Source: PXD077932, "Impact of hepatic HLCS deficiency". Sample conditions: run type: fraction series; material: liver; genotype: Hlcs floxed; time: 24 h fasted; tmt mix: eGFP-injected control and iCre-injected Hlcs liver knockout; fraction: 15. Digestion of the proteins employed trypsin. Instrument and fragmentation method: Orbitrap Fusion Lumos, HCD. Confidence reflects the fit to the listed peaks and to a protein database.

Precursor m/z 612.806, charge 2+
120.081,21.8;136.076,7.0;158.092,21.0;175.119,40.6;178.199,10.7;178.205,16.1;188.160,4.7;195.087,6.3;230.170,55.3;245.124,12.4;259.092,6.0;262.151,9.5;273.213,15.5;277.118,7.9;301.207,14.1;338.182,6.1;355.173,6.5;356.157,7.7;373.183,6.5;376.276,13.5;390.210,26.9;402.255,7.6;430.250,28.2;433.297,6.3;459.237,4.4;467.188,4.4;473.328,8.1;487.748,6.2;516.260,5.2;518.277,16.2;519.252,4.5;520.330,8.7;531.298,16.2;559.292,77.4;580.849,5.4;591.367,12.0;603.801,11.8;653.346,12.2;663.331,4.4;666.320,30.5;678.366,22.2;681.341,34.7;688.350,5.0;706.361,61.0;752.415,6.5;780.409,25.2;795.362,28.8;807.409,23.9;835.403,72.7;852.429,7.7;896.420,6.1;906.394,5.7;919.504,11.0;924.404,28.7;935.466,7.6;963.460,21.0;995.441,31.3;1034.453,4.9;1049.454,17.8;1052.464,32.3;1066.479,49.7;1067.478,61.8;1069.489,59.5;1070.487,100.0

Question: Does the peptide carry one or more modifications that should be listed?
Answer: Yes. Modification(s): a TMT 6/10/11-plex tag on the N-terminus.

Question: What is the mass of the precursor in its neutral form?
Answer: 1223.597 Da; that is (m/z − 1.00728) times 2.

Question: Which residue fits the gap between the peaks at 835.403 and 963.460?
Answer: The step is 128.057; glutamine (Q) has residue mass 128.059 and matches it.

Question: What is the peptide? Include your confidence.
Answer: [TMT6plex]-AEEFEQSR - 99%

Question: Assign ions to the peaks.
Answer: imm F (120.081) | y1-NH3 (158.092) | y1 (175.119) | intact tag (230.170) | y2-NH3 (245.124) | internal EE (259.092) | y2 (262.151) | a1 (273.213) | internal EF (277.118) | b1 (301.207) | y3-NH3 (373.183) | y3 (390.210) | a2 (402.255) | b2 (430.250) | y4 (519.252) | a3 (531.298) | b3 (559.292) | precursor-H2O^2+ (603.801) | y5 (666.320) | a4 (678.366) | b4-H2O (688.350) | b4 (706.361) | y6 (795.362) | a5 (807.409) | b5 (835.403) | y7-H2O (906.394) | y7 (924.404) | a6 (935.466) | b6 (963.460)

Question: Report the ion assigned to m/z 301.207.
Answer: The signal at m/z 301.207 is annotated b1: the first residue (A), charge 1+.

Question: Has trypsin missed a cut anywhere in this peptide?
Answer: Count: 0.

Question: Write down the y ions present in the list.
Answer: y1, y2, y3, y4, y5, y6 and y7.